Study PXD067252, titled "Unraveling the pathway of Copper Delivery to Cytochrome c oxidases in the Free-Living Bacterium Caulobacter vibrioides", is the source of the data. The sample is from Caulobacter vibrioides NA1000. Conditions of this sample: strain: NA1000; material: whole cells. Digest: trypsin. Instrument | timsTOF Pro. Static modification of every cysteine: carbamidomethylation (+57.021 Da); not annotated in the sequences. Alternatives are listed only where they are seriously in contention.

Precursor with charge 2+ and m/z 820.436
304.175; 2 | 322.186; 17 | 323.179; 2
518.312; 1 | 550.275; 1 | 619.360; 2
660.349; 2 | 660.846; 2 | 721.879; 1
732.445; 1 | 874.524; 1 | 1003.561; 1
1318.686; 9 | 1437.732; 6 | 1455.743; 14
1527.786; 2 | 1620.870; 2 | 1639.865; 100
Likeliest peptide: IAHPMSEAALTMVLR - almost certain, 99%
Calculated monoisotopic mass: 1638.8586 Da; Backbone bonds with an ion: 8 of 14; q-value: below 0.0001; From protein: Probable branched-chain-amino-acid aminotransferase (CCNA_01818, A0A0H3CAD9); Protein positions: 62-76; Taxon: Caulobacter vibrioides; Neutral mass: 1638.857 Da
Annotation: 1639.865 -> precursor; 322.186 -> b3; 1455.743 -> y13; 1318.686 -> y12; 1437.732 -> y13-H2O; 619.360 -> y5; 304.175 -> b3-H2O; 550.275 -> b5; 1003.561 -> y9; 518.312 -> y4; 732.445 -> y6; 874.524 -> y8